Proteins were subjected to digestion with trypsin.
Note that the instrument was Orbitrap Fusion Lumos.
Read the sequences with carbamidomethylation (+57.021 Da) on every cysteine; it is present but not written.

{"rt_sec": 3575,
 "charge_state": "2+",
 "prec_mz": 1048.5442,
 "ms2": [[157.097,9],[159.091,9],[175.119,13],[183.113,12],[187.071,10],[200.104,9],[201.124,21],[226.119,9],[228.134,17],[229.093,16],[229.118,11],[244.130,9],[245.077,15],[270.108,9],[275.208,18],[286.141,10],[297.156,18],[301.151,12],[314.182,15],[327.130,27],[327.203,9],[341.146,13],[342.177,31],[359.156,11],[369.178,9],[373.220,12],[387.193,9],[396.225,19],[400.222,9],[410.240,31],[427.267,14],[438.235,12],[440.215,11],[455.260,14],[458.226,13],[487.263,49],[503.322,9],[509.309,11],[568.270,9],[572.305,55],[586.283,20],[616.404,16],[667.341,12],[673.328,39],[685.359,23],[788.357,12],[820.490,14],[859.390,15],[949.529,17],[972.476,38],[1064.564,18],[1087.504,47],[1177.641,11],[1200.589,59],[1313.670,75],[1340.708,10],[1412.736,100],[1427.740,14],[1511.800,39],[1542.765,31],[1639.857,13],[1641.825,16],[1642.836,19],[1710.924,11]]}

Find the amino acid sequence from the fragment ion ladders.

For precursor m/z 1048.5442 and charge 2+: neutral mass 2095.074 Da.

y series, C-terminal residue first, counted from water plus a proton (19.018):
y2 275.208: +256.190 = a gap consistent with K + K
y4 503.322: +228.114 = a gap that may be D + L/I, or E + V (this step gives no order)
y5 616.404: +113.082 = L/I
y7 820.490: +204.086 = a gap that may be F + G (this step gives no order)
y8 949.529: +129.039 = E
y9 1064.564: +115.035 = D
y10 1177.641: +113.077 = L/I
y11 1340.708: +163.067 = Y
y12 1427.740: +87.032 = S
y13 1542.765: +115.025 = D
y14 1641.825: +99.060 = V
From the final y ion to the whole peptide (MH+): 454.26 = a stretch of undetermined residues

Reading from the N-terminal end, the b series starts at a proton (1.007):
b ion 228.134: +227.127 = a gap that may be A + R, or L/I + N, or Q + V (this step gives no order)
b ion 342.177: +114.043 = N
b ion 455.260: +113.083 = L/I

Putting the steps together: <gap 227.127>NLVDSYLDE<gap 204.086>L<gap 228.114><gap 256.190>. This is not a full sequence. Leu and Ile weigh the same, so both are written L.

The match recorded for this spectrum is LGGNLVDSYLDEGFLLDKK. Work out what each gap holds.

Gap 227.127 -> LGG (227.127)
Gap 204.086 -> GF (204.090)
Gap 228.114 -> LD (228.111)
Gap 256.190 -> KK (256.190)
Calculated mass 2095.084 Da; observed 2095.074 Da.

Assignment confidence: 0.90
Peak labels: b3 228.134, y2 275.208, a4 314.182, b4 342.177, a5 427.267, b5-NH3 438.235, b5 455.260, y4 503.322, y5 616.404, y7 820.490, y8 949.529, y9 1064.564, y10 1177.641, y11 1340.708, y12 1427.740, y13 1542.765, y14 1641.825, y14 M+1 1642.836